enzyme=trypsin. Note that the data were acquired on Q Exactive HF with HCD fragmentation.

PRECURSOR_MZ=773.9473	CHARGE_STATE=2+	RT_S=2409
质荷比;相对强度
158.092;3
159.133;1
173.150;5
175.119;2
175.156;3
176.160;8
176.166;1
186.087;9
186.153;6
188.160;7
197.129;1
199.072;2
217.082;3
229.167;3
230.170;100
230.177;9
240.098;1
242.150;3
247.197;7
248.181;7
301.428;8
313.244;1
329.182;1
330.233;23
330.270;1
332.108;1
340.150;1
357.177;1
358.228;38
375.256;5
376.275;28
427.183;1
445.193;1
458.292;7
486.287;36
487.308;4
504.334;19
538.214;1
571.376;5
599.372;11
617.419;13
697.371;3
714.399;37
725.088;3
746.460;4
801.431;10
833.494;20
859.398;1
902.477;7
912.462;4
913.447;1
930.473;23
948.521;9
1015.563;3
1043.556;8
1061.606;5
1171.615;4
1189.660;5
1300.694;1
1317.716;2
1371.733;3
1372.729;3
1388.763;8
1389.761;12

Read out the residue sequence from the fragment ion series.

The precursor, m/z 773.9473 with charge state 2+, has neutral mass 1545.880 Da.

The y ions, taken from the C-terminus, build up from water plus a proton (19.018):
y1 376.275: +357.257 = K(+229.16)
y2 504.334: +128.059 = Q
y3 617.419: +113.085 = L/I
y4 746.460: +129.041 = E
y5 833.494: +87.034 = S
y6 948.521: +115.027 = D
y7 1061.606: +113.085 = L/I
y8 1189.660: +128.054 = Q
Whole peptide (MH+) minus the last y ion: 357.23 = Q with the terminal +229.16

Reading from the N-terminal end, the b series starts at a proton (1.007):
b1 358.228: +357.221 = Q with the terminal +229.16
b2 486.287: +128.059 = Q
b3 599.372: +113.085 = L/I
b4 714.399: +115.027 = D
b5 801.431: +87.032 = S
b6 930.473: +129.042 = E
b7 1043.556: +113.083 = L/I
b8 1171.615: +128.059 = Q
Last b -> MH+ - H2O (whole peptide): 357.26 = K(+229.16)

The match is [+229.1629]-QQLDSELQK[+229.1629] (calculated mass 1545.877 Da). These steps cannot tell L from I.

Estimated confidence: high
Peak annotations: {"376.275": "y1", "504.334": "y2", "617.419": "y3", "746.460": "y4", "833.494": "y5", "948.521": "y6", "1061.606": "y7", "1189.660": "y8", "358.228": "b1", "486.287": "b2", "599.372": "b3", "714.399": "b4", "801.431": "b5", "930.473": "b6", "1043.556": "b7", "1171.615": "b8", "487.308": "y2-NH3", "697.371": "b4-NH3", "912.462": "b6-H2O", "913.447": "b6-NH3", "330.233": "a1", "458.292": "a2", "571.376": "a3", "902.477": "a6", "1015.563": "a7", "199.072": "int(SE-H2O)", "217.082": "int(SE)", "242.150": "int(QL)", "332.108": "int(DSE)", "357.177": "int(QLD)", "445.193": "int(LDSE)", "230.170": "tag ion"}